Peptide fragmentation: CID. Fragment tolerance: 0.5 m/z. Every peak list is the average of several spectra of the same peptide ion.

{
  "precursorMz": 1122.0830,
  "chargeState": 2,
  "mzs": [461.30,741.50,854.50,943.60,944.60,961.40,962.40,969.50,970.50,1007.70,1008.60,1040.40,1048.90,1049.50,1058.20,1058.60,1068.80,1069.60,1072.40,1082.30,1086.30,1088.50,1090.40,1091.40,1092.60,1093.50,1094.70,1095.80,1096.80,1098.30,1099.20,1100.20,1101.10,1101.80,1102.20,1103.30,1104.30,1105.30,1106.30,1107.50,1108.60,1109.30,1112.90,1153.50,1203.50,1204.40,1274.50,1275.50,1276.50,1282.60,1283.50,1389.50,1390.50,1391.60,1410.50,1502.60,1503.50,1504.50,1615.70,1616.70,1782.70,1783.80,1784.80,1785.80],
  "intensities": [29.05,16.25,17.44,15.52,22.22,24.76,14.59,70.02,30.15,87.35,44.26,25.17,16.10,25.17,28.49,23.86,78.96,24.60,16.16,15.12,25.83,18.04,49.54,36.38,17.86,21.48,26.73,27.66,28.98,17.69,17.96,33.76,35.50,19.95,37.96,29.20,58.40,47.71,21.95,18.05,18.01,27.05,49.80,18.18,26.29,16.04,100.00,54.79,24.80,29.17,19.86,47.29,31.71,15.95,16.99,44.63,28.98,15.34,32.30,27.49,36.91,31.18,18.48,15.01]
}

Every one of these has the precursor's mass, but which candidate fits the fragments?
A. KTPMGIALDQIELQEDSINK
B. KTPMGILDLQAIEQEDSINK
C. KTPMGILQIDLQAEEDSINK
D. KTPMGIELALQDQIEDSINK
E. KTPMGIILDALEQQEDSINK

E
Matched b and y ions: 8 for A, 13 for B, 9 for C, 7 for D and 20 for E.

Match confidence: 99%
Labelled peaks: 461.30 = y4 | 961.40 = y8 | 1090.40 = y9 | 1203.50 = y10 | 1274.50 = y11 | 1389.50 = y12 | 1502.60 = y13 | 1615.70 = y14 | 1785.80 = y16 | 1007.70 = y18^2+ | 1058.20 = y19^2+ | 854.50 = b8 | 969.50 = b9 | 1040.40 = b10 | 1153.50 = b11 | 1282.60 = b12 | 1782.70 = b16 | 1072.40 = y9-H2O | 1048.90 = b19^2+ or y19-H2O^2+ | 1112.90 = parent-H2O^2+ | 962.40 = y8 iso1 | 970.50 = b9 iso1 | 1091.40 = y9 iso1 | 1204.40 = y10 iso1 | 1275.50 = y11 iso1 | 1283.50 = b12 iso1 | 1390.50 = y12 iso1 | 1503.50 = y13 iso1 | 1616.70 = y14 iso1 | 1783.80 = b16 iso1